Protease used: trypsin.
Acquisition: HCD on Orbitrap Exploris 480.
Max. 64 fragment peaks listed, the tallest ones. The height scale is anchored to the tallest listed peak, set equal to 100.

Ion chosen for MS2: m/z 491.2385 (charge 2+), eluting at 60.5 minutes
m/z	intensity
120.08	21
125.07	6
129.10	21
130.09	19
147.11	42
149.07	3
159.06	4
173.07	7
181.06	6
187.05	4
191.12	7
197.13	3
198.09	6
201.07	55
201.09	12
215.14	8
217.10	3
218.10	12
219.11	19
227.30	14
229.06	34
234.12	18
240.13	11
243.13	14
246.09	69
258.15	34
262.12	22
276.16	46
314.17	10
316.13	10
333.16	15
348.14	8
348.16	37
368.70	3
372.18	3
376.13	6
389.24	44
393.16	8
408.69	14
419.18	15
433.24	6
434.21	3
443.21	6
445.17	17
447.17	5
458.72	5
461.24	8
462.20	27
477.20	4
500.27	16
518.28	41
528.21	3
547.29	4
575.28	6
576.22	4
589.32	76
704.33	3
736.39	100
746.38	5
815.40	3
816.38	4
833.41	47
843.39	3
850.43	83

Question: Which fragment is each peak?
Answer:
y1 +K 147.11
y2 +E 276.16
y3 +I 389.24
y4 +E 518.28
y5 +A 589.32
y6 +F 736.39
y6++ 368.70
y7 +N 850.43
b2 +MN 246.09
b3 +F 393.16
y1-H2O 129.10
y1-NH3 130.09
y2-H2O 258.15
y4-H2O 500.27
y7-NH3 833.41
b2-NH3 229.06
b3-NH3 376.13
b4-NH3 447.17
b5-NH3 576.22
a2 218.10
int FA-CO 191.12
int AE 201.09
int EI-CO 215.14
int FA 219.11
int NF-CO 234.12
int EI 243.13
int NF 262.12
int AEI 314.17
int NFA 333.16
int FAE 348.16
int EIE 372.18
int AEIE 443.21
int FAEI 461.24
int NFAE 462.20
F immonium 120.08

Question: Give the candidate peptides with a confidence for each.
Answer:
1. MNFAEIEK (prob. 99%)

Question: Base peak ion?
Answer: The signal at m/z 736.39 corresponds to y6, namely the last 6 residues (FAEIEK), charge 1+.

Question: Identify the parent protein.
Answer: Dihydrolipoyllysine-residue succinyltransferase component of 2-oxoglutarate dehydrogenase complex 2, mitochondrial (At4g26910, Q8H107), residues 349 to 356; number of other genes with the same peptide: 2.

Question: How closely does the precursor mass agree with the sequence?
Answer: Referenced to the computed m/z of 491.2391, the error is -1.3 ppm.